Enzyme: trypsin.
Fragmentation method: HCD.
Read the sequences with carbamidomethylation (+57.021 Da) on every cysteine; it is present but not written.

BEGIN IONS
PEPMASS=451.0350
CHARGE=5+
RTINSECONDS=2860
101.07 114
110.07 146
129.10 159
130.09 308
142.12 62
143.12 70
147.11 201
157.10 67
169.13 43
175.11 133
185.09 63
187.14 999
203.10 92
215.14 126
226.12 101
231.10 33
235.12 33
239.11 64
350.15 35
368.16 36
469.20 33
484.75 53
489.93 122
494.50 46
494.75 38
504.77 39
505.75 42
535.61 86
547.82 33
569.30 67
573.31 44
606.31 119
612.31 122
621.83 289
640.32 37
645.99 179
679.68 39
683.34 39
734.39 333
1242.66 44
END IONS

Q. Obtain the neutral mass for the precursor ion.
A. Evaluating 5 × (m/z − 1.00728) gives 2250.139 Da.

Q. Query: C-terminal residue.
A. Lysine, K.

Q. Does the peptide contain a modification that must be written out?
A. Modifications to report: none.

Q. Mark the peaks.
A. 147.11 y1 +K, 504.77 y9(2+), 573.31 y10(2+) +H, 1242.66 y11 +P, 621.83 y11(2+), 734.39 y13(2+) +PQ, 489.93 y13(3+), 535.61 y14(3+) +H, 569.30 y15(3+) +T, 612.31 y16(3+) +E, 645.99 y17(3+) +T, 679.68 y18(3+) +T, 215.14 b2 +TL, 129.10 y1-18, 130.09 y1-17, 187.14 a2, 157.10 internal SP-28, 175.11 internal TT-28, 185.09 internal SP, 203.10 internal TT, 226.12 internal PQ, 231.10 internal TE, 235.12 internal HP, 239.11 internal TH, 350.15 internal ETH-18, 368.16 internal ETH, 469.20 internal TETH, 101.07 imm Q, 110.07 imm H

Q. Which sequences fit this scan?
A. TLTTETHPQPHFSRTSSPVK, probability 99%

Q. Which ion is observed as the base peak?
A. m/z: 187.14 | Ion: a2 | Description: the first 2 residues (TL), charge 1+, minus CO

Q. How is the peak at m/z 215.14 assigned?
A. It is b2 at m/z 215.14: the first 2 residues (TL), charge 1+.

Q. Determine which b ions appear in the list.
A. b2.